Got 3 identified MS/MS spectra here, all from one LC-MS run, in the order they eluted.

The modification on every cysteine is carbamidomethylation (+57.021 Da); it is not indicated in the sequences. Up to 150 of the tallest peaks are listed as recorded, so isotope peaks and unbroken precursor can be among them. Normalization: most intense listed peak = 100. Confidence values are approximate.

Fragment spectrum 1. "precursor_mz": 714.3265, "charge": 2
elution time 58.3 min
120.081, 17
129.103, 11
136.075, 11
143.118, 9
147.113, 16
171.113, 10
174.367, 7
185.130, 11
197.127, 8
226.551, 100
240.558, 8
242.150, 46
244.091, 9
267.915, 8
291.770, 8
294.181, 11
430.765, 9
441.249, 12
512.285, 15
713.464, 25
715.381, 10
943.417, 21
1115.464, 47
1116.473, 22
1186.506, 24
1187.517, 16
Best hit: AGLAGDSNDDAFFK (99%)
Modifications: none | Observed mass: 1426.638 Da
Annotation: 120.081 imm F, 129.103 y(1)-H2O+, 143.118 int(GL-CO), 147.113 y(1)+, 171.113 int(GL), 185.130 int(LA), 242.150 b(3)+, 244.091 int(AGD), 294.181 y(2)+, 441.249 y(3)+, 512.285 y(4)+, 943.417 y(8)+, 1115.464 y(10)+, 1116.473 y(10)+ 13C, 1186.506 y(11)+, 1187.517 y(11)+ 13C

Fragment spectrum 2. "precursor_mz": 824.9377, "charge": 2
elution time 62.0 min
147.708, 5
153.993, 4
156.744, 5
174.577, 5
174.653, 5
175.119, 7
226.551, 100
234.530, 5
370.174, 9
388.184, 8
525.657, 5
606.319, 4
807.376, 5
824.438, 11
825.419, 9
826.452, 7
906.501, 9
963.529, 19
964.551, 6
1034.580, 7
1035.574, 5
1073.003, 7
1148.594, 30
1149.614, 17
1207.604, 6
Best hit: ATNTINAGPLFSSTVR (90%)
Modifications: none | Observed mass: 1647.861 Da
Annotation: 175.119 y(1)+, 370.174 b(4)-H2O+, 388.184 b(4)+, 906.501 y(8)+, 963.529 y(9)+, 1034.580 y(10)+, 1035.574 y(10)+ 13C, 1148.594 y(11)+

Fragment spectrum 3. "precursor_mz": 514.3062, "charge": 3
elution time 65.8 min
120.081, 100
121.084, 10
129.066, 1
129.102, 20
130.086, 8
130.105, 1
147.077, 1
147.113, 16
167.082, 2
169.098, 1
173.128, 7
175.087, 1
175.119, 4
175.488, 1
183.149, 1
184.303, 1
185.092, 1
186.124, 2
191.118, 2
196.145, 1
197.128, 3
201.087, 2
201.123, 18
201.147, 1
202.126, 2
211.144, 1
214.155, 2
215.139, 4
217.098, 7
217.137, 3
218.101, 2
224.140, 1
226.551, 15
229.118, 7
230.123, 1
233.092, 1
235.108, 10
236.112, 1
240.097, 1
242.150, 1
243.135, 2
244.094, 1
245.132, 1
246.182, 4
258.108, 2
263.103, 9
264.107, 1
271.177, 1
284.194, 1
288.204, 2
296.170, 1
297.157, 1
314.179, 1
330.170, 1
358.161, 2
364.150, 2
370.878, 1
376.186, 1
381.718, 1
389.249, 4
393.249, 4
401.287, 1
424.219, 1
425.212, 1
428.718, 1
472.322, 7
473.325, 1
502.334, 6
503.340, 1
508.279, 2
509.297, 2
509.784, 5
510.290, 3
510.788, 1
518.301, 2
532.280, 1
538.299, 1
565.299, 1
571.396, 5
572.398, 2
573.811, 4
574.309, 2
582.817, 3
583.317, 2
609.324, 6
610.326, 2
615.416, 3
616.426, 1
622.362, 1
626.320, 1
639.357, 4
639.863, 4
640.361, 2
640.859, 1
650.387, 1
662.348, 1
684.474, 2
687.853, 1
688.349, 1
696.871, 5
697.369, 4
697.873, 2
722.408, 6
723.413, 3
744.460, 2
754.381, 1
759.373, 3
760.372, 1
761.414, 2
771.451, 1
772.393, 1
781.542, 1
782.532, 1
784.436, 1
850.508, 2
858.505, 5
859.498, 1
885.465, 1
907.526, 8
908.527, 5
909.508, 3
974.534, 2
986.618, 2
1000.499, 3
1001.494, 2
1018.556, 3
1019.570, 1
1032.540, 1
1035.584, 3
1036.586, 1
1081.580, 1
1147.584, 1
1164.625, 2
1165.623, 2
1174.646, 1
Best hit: QLAELKNELLTLR (90%)
Modifications: none | Observed mass: 1539.897 Da
Annotation: 175.119 y(1)+, 186.124 y(3)-H2O++, 214.155 a(2)+, 224.140 b(2)-H2O+, 242.150 b(2)+, 271.177 y(2)-NH3+, 288.204 y(2)+, 389.249 y(3)+, 424.219 b(4)-H2O+, 502.334 y(4)+, 503.340 y(4)+ 13C, 615.416 y(5)+, 650.387 y(11)++, 744.460 y(6)+, 858.505 y(7)+, 986.618 y(8)+
Likely interfering peptide: FDLEQGKITDFVK (3+, m/z 513.94): 147.113 y(1)+, 246.182 y(2)+, 263.103 b(2)+, 376.186 b(3)+, 393.249 y(3)+, 508.279 y(4)+, 609.324 y(5)+, 722.408 y(6)+, 850.508 y(7)+, 907.526 y(8)+, 1032.540 b(9)+, 1035.584 y(9)+, 1164.625 y(10)+

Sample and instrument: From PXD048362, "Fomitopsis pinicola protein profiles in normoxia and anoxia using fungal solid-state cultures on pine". The sample originates from Fomitopsis pinicola. The enzyme used for digestion was trypsin. The instrument was Orbitrap Exploris 480.